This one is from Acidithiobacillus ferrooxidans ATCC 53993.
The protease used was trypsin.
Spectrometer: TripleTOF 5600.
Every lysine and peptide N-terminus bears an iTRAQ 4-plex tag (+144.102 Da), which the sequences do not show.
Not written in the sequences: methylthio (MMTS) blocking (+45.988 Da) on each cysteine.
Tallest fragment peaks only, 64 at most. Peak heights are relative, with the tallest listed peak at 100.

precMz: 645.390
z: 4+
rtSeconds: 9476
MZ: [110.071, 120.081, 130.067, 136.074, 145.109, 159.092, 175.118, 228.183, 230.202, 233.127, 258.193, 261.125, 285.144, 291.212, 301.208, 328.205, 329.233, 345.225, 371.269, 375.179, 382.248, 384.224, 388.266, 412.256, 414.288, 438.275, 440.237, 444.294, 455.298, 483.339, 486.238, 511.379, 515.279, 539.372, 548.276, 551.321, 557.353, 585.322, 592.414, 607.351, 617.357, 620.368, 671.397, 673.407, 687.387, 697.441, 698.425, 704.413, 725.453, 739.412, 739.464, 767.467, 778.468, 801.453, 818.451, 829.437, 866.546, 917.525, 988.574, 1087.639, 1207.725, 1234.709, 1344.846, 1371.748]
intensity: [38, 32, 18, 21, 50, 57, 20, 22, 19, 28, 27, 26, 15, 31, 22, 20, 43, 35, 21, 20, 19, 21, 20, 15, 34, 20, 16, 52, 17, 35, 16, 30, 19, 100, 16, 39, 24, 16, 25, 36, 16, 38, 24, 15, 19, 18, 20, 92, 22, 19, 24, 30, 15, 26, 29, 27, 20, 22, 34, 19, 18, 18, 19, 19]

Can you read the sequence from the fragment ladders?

The precursor m/z of 645.390 at charge 4+ translates to a neutral mass of 2577.531 Da.

y series, C-terminal end first, starting from the mass of water plus a proton (19.018):
y1 175.118: +156.100 = R
y3 345.225: +170.107 = a gap that fits A + V, or G + L/I (order open)
y4 444.294: +99.069 = V
y5 607.351: +163.057 = Y
y6 704.413: +97.062 = P
y7 818.451: +114.038 = N
y8 917.525: +99.074 = V
y9 988.574: +71.049 = A
y10 1087.639: +99.065 = V
y11 1234.709: +147.070 = F
Going from the last y ion to the whole peptide (MH+): 1343.83 = an unassigned stretch

b series | from N-terminus | start H+ (1.007):
b1 258.193: +257.186 = L/I with the terminal +144.10
b2 329.233: +71.040 = A
b4 539.372: +210.139 = a gap that fits L/I + P (order open)
b5 725.453: +186.081 = W
b 1344.846: +619.393 = an unassigned stretch

So far the sequence reads LA[210.139]W[619.393]FVAVNPYV[170.107]R, with masses in place of the unread parts. Leu and Ile weigh the same, so both are written L.

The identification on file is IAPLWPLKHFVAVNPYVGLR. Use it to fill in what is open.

Gap 210.139 -> PL (210.137)
Gap 619.393 -> PLK[iTRAQ4plex]H (619.393)
Gap 170.107 -> GL (170.106)
Calculated mass 2577.519 Da; observed 2577.531 Da.

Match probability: 0.99
Annotation:
ion	m/z
y1	175.12
y3	345.23
y4	444.29
y5	607.35
y6	704.41
y7	818.45
y8	917.53
y9	988.57
y10	1087.64
y11	1234.71
y12	1371.75
b1	258.19
b2	329.23
b4	539.37
b5	725.45
b9	1344.85
y6-NH3	687.39
a1	230.20
int. PY	261.13
int. VAVN	384.22
int. PLKHF	767.47
int. PLKHFV	866.55
immonium H	110.07
immonium F	120.08
immonium Y	136.07
immonium W	159.09
cleaved tag	145.11